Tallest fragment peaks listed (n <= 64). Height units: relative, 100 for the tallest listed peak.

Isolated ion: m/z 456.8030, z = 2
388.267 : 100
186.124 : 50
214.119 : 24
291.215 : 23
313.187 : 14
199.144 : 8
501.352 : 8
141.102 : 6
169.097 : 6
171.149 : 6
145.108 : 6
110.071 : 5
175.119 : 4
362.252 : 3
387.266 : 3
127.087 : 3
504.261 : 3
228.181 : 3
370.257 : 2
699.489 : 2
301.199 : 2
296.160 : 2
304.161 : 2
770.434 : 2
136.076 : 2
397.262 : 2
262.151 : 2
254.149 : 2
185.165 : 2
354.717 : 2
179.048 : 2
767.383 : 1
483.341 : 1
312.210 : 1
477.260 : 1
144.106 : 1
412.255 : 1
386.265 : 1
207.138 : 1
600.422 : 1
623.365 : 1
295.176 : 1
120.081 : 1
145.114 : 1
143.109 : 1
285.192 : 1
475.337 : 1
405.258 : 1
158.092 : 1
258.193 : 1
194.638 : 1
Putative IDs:
#1 NVVVIPK[iTRAQ4plex] 98%
Modified residues: an iTRAQ 4-plex tag on K7
Chemical formula: C40[13C]3H77N10[15N]O10
Precursor mass error: -1.2 ppm
Intensity explained: 78%
Cleavages seen: 5 of 6
Precursor neutral mass: 911.591 Da
Order not shown by the fragments: N1-V2
Peak annotations: {"145.11": "tag ion", "171.15": "internal-VV-CO", "186.12": "a2", "199.14": "internal-VV", "214.12": "b2", "285.19": "a3", "291.22": "y1", "295.18": "b3-H2O", "296.16": "b3-NH3", "313.19": "b3", "370.26": "y2-H2O", "388.27": "y2", "412.26": "b4", "483.34": "y3-H2O", "501.35": "y3", "600.42": "y4", "699.49": "y5"}

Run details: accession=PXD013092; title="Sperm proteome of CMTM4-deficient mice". Sample origin: Mus musculus. Sample details: material: sperm; itraq mix: Cmtm4 knockout and wild type. Peptides were generated by digestion with trypsin. Note that the instrument was Q Exactive.